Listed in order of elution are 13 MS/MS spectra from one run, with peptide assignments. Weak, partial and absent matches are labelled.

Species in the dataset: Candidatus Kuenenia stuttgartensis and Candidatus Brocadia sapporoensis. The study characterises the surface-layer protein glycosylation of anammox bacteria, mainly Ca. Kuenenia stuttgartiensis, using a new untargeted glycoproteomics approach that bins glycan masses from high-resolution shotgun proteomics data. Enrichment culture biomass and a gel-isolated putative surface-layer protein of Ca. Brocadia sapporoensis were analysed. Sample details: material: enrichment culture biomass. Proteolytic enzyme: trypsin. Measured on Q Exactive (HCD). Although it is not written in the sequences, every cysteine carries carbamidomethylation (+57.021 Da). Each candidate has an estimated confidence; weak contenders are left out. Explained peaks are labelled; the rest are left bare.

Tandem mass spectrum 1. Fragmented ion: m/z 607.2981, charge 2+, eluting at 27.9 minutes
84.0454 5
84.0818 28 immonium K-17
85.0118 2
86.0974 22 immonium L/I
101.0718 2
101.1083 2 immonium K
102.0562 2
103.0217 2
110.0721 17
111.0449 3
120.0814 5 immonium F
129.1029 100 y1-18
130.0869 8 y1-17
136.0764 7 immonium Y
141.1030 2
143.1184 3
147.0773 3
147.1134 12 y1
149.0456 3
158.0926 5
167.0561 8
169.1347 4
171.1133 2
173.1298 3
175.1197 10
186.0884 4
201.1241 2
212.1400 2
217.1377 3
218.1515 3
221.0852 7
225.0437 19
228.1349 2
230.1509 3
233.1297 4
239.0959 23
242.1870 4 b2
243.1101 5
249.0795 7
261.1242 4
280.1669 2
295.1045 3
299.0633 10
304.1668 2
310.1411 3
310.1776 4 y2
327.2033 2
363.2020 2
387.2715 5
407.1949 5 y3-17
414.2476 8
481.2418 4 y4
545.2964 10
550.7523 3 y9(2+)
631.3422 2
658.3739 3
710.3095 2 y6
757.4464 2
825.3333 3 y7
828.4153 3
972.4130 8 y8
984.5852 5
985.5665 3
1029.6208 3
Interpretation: LKFDNDGNYK (0.95)
Elemental formula: C54H80N14O18 | Bond coverage: 7 of 9 | Species: Kuenenia stuttgartiensis | Measured neutral mass: 1212.582 Da

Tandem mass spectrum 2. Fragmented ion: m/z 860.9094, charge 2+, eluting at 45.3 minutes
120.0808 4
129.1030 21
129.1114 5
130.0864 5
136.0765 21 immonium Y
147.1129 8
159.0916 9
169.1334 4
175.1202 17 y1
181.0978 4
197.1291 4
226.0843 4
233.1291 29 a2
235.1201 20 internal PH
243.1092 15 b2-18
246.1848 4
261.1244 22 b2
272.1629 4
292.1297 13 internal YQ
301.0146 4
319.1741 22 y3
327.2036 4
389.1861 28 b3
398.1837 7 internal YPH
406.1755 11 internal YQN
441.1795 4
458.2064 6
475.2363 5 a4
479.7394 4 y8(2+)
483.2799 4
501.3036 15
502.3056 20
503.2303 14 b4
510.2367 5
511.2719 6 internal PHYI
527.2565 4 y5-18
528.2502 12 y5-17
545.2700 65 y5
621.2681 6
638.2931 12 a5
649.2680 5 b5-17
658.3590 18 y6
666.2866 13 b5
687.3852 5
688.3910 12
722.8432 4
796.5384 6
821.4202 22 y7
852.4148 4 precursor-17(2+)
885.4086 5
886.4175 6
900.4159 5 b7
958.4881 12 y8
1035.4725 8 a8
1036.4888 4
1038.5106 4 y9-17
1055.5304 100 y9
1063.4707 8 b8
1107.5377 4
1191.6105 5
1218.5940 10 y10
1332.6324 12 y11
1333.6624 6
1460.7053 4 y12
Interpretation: PYQNYPHYIPEGSR (0.99)
Elemental formula: C79H109N21O23 | Bond coverage: 10 of 13 | Species: Kuenenia stuttgartiensis | Measured neutral mass: 1719.804 Da

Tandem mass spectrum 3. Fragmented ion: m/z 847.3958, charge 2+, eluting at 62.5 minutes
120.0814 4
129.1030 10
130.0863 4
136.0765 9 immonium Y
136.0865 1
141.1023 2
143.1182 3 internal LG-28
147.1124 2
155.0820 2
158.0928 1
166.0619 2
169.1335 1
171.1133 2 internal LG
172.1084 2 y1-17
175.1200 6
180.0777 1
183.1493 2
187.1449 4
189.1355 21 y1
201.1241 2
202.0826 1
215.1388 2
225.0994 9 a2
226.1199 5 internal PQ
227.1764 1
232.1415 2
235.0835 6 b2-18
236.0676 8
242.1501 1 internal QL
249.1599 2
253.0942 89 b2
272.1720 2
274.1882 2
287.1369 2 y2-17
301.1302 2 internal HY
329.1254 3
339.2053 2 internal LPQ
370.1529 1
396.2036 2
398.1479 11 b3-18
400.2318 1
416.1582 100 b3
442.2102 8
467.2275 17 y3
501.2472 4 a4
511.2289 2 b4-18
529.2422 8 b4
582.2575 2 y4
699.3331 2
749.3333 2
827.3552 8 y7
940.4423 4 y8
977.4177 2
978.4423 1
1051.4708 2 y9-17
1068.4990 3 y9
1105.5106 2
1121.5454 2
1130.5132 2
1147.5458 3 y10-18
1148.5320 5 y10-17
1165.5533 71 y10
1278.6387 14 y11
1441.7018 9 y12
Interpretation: DHYLPQLGTSDYDR[+14.0157] (0.65); or DHYLPQLGTSDYD[+14.0157]R (0.25)
The doubt is over which residue is modified.
Species: Kuenenia stuttgartiensis | Measured neutral mass: 1692.777 Da

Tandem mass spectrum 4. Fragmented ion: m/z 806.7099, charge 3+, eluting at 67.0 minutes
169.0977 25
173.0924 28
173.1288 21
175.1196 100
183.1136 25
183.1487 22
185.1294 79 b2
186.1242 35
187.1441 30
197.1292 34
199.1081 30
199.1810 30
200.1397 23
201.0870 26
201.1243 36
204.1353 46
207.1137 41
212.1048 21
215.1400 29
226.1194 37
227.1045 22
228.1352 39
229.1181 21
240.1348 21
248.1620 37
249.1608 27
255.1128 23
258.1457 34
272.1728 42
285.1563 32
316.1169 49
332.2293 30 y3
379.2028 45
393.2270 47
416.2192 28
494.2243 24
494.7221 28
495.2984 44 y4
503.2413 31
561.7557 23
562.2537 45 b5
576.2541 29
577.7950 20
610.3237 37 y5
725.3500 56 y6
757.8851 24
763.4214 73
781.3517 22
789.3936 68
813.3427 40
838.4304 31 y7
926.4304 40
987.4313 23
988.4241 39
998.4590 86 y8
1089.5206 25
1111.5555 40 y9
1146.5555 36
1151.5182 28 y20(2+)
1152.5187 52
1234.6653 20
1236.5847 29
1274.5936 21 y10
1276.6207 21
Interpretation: IAETM[+15.9949]NSGGYTYLCIDDYGKK at M+3 (0.98)
Elemental formula: C104H159N25O37S2 | Bond coverage: 11 of 20 | Species: Kuenenia stuttgartiensis | Measured neutral mass: 2417.108 Da (M+3 peak)

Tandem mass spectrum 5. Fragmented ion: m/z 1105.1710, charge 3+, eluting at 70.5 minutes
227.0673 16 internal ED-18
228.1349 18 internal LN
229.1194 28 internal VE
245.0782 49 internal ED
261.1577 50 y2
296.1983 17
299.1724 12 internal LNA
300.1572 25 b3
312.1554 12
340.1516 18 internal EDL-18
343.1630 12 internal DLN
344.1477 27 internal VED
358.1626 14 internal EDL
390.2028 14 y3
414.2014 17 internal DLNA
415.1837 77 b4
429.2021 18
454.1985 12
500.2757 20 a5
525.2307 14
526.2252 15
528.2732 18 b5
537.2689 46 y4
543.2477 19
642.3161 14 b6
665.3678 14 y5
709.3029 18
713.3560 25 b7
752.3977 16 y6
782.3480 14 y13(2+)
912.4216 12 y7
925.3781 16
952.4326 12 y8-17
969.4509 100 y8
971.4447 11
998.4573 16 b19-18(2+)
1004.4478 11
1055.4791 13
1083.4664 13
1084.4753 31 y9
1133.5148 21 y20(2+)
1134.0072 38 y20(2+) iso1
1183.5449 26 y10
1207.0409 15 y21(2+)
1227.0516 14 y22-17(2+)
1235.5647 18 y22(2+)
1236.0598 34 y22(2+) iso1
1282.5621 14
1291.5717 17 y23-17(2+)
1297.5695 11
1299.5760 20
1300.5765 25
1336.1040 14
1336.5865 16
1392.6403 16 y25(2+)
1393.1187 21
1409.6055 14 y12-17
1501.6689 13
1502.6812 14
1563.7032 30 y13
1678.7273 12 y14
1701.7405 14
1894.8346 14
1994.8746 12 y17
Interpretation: AVEDLNAEGFGTLTSQDHQDVDGCSKFENK at M+2 (0.95)
Elemental formula: C138H211N39O54S | Bond coverage: 20 of 29 | Species: Kuenenia stuttgartiensis | Measured neutral mass: 3312.491 Da (M+2 peak)

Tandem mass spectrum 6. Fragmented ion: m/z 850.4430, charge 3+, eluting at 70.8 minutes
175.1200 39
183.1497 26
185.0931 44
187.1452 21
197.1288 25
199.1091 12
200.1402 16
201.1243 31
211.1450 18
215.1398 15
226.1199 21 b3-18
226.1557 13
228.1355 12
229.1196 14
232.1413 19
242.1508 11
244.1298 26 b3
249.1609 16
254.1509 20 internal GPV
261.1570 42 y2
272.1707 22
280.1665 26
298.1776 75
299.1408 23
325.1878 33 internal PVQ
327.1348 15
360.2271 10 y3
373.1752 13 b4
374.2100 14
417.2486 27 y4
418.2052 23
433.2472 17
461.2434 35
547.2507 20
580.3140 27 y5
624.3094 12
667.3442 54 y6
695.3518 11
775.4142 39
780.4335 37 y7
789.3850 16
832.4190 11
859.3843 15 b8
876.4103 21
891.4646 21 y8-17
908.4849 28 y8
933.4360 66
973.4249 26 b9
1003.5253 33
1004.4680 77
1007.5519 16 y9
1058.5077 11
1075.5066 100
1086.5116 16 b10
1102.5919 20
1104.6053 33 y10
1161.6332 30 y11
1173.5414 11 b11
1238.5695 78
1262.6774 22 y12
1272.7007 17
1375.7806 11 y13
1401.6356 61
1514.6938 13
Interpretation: SGVEEDNKNISLTGPVQISYGVNK at M+1 (0.99)
Elemental formula: C109H178N30O40 | Bond coverage: 17 of 23 | Species: Kuenenia stuttgartiensis | Measured neutral mass: 2548.307 Da (M+1 peak)

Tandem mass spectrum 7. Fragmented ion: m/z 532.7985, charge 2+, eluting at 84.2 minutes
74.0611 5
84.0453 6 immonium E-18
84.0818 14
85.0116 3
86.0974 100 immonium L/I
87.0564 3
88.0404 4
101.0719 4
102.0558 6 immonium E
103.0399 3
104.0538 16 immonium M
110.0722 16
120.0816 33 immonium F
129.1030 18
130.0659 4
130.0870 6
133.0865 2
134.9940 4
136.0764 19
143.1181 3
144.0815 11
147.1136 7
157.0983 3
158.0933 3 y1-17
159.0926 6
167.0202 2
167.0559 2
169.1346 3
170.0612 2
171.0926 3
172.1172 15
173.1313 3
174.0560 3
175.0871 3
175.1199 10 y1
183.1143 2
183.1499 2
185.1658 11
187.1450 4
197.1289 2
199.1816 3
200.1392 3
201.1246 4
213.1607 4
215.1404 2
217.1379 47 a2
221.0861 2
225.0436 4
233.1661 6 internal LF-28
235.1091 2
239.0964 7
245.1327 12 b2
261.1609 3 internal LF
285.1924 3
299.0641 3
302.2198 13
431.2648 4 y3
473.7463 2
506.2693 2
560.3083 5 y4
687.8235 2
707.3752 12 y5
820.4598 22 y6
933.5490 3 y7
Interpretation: MILFEE[+14.0157]IR (0.35)
Measured neutral mass: 1063.582 Da

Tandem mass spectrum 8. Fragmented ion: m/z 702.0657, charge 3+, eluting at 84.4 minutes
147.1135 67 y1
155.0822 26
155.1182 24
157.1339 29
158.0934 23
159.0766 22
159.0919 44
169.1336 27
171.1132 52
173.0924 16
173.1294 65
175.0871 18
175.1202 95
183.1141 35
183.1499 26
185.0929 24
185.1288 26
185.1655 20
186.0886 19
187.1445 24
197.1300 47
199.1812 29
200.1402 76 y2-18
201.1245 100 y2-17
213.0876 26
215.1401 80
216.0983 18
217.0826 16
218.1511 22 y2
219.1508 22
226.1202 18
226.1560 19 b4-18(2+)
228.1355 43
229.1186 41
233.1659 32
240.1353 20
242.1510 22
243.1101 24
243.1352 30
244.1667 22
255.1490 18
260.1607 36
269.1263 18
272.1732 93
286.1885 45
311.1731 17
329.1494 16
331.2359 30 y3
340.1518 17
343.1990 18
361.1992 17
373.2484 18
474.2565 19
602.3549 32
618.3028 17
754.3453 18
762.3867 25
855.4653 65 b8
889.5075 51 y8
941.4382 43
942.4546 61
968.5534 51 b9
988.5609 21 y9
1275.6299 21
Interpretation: KVQIVGDDIFVTNTEILAK at M+1 (0.90)
Elemental formula: C95H159N23O30 | Bond coverage: 7 of 18 | Species: Kuenenia stuttgartiensis | Measured neutral mass: 2103.175 Da (M+1 peak)

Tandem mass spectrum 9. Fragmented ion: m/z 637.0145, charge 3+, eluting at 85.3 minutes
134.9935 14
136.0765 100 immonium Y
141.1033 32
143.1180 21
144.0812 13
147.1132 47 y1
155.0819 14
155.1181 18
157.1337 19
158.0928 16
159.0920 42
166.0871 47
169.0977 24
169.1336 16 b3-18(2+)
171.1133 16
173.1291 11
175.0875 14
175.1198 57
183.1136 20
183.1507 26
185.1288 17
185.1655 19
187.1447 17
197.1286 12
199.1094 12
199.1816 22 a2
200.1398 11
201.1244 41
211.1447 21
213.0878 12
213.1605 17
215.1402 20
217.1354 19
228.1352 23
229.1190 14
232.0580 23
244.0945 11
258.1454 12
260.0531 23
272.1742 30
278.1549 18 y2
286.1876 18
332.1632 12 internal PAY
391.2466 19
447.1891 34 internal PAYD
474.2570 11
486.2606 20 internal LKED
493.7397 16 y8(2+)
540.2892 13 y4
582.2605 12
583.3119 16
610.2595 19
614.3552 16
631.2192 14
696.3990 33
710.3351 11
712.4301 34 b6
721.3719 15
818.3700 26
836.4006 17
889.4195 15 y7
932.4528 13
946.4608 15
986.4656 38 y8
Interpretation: LLKEDLPLPAYDYVMK at M+1 (0.85)
Elemental formula: C90H142N18O25S | Bond coverage: 6 of 15 | Species: Kuenenia stuttgartiensis | Measured neutral mass: 1908.022 Da (M+1 peak)

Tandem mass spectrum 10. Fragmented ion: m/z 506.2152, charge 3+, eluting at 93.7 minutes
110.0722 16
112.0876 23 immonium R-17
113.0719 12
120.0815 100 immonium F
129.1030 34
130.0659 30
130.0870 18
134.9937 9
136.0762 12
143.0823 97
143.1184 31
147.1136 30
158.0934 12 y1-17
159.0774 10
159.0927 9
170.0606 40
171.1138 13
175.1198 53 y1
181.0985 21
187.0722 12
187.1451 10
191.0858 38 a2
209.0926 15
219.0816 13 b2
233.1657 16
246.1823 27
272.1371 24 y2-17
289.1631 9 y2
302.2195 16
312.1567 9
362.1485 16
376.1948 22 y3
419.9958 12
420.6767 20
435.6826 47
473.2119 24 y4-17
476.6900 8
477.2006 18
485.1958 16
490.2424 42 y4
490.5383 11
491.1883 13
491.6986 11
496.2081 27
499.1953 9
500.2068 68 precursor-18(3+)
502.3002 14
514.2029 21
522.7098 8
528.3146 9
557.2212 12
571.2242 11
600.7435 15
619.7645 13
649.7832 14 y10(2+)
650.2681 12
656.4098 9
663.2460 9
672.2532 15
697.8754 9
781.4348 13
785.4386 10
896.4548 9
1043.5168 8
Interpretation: SMFISFFENSNR plus a potassium ion in place of a proton (+37.956 Da), site not determined (0.40)
Measured neutral mass: 1515.624 Da

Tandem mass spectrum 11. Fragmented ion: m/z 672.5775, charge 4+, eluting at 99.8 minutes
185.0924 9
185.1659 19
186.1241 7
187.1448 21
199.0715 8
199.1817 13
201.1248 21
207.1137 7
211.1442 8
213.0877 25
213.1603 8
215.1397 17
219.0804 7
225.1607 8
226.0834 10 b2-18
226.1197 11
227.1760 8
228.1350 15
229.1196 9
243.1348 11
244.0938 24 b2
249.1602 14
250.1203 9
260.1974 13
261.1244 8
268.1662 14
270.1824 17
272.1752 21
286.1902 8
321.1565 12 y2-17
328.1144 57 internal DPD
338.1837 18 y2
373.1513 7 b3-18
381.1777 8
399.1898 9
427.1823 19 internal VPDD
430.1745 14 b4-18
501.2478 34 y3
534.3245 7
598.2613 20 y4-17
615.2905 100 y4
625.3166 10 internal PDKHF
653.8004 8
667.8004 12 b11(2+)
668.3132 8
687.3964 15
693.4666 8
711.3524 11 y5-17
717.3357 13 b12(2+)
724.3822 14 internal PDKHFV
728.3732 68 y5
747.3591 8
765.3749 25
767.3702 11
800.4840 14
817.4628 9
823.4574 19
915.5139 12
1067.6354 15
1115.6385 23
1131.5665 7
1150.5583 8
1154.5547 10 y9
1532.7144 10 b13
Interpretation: ENFGFDPDKHFVVPDDVLNYYR at M+1 (0.90)
Elemental formula: C125H172N30O37 | Bond coverage: 8 of 21 | Species: Kuenenia stuttgartiensis | Measured neutral mass: 2686.281 Da (M+1 peak)

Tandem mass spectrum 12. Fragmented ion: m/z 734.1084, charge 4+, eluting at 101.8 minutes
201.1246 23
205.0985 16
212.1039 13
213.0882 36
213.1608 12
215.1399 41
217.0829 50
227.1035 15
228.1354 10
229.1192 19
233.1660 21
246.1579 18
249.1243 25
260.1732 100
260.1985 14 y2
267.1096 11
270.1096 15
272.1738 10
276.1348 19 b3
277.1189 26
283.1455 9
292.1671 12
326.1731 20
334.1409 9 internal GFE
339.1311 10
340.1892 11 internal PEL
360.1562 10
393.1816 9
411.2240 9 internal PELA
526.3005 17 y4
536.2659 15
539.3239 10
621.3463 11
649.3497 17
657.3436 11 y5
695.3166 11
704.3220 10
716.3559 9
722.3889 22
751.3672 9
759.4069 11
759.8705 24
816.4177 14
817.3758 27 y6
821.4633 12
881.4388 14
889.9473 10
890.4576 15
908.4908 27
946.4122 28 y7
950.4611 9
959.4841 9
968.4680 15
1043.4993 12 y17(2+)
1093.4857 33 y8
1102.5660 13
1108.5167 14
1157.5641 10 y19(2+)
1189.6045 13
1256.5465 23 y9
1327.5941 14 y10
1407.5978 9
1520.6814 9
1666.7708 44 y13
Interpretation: AGFETLVEAGYKPELAYFECMHELK at M+1 (0.99)
Elemental formula: C134H198N30O40S2 | Bond coverage: 12 of 24 | Species: Kuenenia stuttgartiensis | Measured neutral mass: 2932.404 Da (M+1 peak)

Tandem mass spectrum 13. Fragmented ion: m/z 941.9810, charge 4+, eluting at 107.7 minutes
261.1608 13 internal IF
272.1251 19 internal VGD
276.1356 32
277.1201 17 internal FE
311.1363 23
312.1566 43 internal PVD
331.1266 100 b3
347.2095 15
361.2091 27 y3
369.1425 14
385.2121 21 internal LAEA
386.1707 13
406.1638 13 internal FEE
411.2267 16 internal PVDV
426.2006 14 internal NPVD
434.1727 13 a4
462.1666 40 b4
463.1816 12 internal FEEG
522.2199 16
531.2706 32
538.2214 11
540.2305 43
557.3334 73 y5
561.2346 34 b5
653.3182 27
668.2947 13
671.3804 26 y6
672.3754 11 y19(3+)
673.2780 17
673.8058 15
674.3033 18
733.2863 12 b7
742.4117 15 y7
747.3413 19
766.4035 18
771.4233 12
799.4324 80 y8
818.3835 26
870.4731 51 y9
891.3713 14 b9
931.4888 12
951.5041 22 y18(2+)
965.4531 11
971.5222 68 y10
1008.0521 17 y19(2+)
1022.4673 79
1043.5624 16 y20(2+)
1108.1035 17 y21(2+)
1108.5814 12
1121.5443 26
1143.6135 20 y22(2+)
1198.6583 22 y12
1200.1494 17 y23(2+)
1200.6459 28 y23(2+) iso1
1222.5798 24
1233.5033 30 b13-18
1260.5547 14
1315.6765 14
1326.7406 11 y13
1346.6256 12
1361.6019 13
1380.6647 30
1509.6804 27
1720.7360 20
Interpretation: TNDMVGDGTSTATILAEAIFEEGLKNITAGANPVDVK at M+2 (0.99)
Elemental formula: C161H264N42O59S | Bond coverage: 20 of 36 | Species: Kuenenia stuttgartiensis | Measured neutral mass: 3763.895 Da (M+2 peak)